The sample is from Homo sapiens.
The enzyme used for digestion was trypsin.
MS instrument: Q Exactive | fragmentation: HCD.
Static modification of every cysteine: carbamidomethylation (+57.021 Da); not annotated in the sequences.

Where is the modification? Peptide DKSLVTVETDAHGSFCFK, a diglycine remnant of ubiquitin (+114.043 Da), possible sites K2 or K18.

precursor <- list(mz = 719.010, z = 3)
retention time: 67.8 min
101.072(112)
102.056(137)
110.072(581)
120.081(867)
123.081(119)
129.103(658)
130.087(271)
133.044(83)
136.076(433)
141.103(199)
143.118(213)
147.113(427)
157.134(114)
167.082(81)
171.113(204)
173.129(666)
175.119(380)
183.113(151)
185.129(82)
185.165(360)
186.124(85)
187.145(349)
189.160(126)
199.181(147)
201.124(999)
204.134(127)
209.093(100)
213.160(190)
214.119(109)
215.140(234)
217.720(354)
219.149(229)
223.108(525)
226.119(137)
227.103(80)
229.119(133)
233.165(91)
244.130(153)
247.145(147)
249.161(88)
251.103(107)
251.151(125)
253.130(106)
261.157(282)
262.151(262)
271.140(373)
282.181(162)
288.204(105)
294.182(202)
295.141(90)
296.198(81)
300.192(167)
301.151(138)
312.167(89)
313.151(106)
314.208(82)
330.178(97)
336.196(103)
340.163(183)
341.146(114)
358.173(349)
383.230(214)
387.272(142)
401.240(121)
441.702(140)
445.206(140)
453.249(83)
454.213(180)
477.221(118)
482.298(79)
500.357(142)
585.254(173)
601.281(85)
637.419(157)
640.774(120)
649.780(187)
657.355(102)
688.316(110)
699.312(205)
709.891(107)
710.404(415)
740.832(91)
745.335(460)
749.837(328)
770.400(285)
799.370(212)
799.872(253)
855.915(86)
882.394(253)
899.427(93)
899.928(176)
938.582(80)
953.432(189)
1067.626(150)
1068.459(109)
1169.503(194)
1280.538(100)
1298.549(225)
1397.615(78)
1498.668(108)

The evidence from y1 at 147.113, b3^2 at 223.108 and y6 at 745.335 fits K2 and not K18. Result: site K2, DK[GG]SLVTVETDAHGSFCFK.

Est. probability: 0.99
Peak identities:
147.113,y1 +K
294.182,y2 +F
454.213,y3 +C
601.281,y4 +F
688.316,y5 +S
745.335,y6 +G
882.394,y7 +H
441.702,y7^2
953.432,y8 +A
477.221,y8^2
1068.459,y9 +D
1169.503,y10 +T
585.254,y10^2
1298.549,y11 +E
649.780,y11^2
1397.615,y12 +V
699.312,y12^2
1498.668,y13 +T
749.837,y13^2
799.370,y14^2 +V
855.915,y15^2 +L
899.427,y16^2 +S
358.173,b2 +DK[GG]
445.206,b3 +S
223.108,b3^2
657.355,b5 +LV
129.103,y1-H2O
130.087,y1-NH3
1280.538,y11-H2O
640.774,y11-H2O^2
740.832,y13-H2O^2
340.163,b2-H2O
341.146,b2-NH3
330.178,a2
282.181,SLV-H2O internal
296.198,LVT-H2O internal
300.192,SLV internal
314.208,LVT internal
401.240,SLVT internal
102.056,imm(E)
110.072,imm(H)
120.081,imm(F)
133.044,imm(C(cam))
799.872,y14^2 13C
899.928,y16^2 13C